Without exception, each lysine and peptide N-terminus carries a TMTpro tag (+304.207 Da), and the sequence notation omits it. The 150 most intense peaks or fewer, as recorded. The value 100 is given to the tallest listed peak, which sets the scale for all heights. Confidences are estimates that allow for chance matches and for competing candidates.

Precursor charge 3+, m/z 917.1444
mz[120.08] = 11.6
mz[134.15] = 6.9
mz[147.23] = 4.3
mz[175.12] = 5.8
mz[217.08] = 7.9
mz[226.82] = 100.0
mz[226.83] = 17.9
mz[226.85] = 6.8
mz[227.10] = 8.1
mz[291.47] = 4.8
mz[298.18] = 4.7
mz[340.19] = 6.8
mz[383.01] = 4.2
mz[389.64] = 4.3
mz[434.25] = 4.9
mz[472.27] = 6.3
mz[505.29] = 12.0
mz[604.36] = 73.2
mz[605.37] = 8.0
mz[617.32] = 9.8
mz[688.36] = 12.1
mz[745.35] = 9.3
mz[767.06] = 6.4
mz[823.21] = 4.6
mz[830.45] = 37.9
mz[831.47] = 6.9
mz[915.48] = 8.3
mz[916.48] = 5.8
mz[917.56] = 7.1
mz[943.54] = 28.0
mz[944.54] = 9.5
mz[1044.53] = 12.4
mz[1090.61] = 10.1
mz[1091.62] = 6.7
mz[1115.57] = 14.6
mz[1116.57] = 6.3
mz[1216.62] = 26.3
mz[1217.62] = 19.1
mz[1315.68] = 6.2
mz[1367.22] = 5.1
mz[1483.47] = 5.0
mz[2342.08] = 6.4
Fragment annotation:
y1 +R	175.12
y5	617.32
y6 +A	688.36
y9 +ENL	1044.53
y10 +A	1115.57
y11 +T	1216.62
y12 +V	1315.68
b1 +E	434.25
b2 +A	505.29
b3 +V	604.36
b5 +PE	830.45
b6 +L	943.54
b7 +F	1090.61
internal-SE	217.08
internal-PE	227.10
internal-PEL	340.19
Imm-F	120.08
tag reporter	134.15
b3 M+1	605.37
b6 M+1	944.54
b7 M+1	1091.62
y10 M+1	1116.57
y11 M+1	1217.62
Likeliest peptide: EAVPELFQSEVTAENLAAELER
Probability: 99%
Elemental formula: C114[13C]7H194N28[15N]2O42
Error: -1.0 ppm
Backbone bonds with an ion: 13 of 21
Protein: Lipid-A-disaccharide synthase (lpxB, Q6MMX5)
Protein positions: 321-342
Residues whose order the peaks leave open: P4-E5, Q8-E10, E14-L16, A18-E21

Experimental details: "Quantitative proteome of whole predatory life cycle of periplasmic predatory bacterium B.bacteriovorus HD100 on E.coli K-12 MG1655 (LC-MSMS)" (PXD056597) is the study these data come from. Sample source (organism): Bdellovibrio bacteriovorus HD100. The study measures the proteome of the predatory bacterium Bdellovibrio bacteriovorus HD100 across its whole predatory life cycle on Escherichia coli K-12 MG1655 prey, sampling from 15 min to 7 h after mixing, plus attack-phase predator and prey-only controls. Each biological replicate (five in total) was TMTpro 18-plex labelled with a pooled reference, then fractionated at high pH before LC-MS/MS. Conditions of this sample: strain: HD100 and K-12 MG1655; material: cell pellet; genotype: wild type; medium: Ca/HEPES buffer. Protease used: trypsin. The experiment used Orbitrap Fusion Lumos as its mass spectrometer.